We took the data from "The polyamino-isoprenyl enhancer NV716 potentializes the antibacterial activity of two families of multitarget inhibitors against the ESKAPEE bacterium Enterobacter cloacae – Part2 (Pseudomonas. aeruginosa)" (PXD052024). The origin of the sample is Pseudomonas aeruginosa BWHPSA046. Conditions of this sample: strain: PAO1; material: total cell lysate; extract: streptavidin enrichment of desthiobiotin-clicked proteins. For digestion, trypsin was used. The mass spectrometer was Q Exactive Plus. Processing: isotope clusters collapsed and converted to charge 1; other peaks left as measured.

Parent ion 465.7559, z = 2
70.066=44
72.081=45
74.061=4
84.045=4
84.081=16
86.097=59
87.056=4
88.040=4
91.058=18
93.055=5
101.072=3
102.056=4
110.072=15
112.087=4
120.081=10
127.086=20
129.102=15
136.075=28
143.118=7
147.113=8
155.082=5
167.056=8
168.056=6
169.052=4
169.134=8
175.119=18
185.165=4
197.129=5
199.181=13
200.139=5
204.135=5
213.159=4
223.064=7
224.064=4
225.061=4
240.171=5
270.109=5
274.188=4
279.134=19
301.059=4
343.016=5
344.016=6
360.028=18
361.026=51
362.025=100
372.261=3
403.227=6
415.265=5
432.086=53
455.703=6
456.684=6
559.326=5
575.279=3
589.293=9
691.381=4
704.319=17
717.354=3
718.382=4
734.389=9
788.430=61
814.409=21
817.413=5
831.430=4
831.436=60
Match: VPGDFPK(carb)K
Assignment confidence: high, 90%
PTMs: carbamylation on K7 | Calculated mass: 929.4971 Da | Error: +0.2 ppm | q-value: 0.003 | Source protein: 5-aminovalerate aminotransferase DavT (davT, Q9I6M4) | Residues: 98-105 | Order taken from the database: G3-F5, P6-K7
Fragment ions:
70.066  P immonium
72.081  V immonium
84.081  K-NH3 immonium
88.040  D immonium
120.081  F immonium
129.102  y1-H2O
147.113  y1
169.134  a2
197.129  b2
270.109  int PGD
415.265  y3
717.354  y6-NH3
734.389  y6
814.409  y7-NH3
831.436  y7